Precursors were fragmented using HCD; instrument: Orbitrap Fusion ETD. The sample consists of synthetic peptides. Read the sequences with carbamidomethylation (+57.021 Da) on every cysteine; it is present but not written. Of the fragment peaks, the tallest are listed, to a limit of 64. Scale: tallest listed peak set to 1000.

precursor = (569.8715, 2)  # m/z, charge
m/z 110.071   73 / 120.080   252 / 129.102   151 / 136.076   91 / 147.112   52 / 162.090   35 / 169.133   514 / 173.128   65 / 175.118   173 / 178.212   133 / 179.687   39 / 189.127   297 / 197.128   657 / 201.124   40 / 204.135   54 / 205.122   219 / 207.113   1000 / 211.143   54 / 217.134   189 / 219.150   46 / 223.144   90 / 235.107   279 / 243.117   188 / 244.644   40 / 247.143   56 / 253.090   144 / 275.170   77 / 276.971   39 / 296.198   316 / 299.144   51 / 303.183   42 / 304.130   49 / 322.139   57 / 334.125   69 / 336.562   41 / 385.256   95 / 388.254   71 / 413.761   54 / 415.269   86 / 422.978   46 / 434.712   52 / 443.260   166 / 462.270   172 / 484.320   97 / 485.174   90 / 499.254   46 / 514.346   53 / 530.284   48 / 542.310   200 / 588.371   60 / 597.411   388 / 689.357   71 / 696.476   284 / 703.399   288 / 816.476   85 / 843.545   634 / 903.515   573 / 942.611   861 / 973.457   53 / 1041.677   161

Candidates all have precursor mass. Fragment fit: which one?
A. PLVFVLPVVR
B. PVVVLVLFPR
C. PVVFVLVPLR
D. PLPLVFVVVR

Choice C (PVVFVLVPLR).

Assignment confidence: 99%
Assigned peaks:
ion	m/z
imm F	120.08
a2	169.13
y1	175.12
b2	197.13
internal-PL	211.14
internal-VF-CO	219.15
internal-VF	247.14
b3	296.20
y3	385.26
y7-NH3++	413.76
a4	415.27
b4	443.26
y4	484.32
y5	597.41
y6	696.48
y7	843.55
y8	942.61
y9	1041.68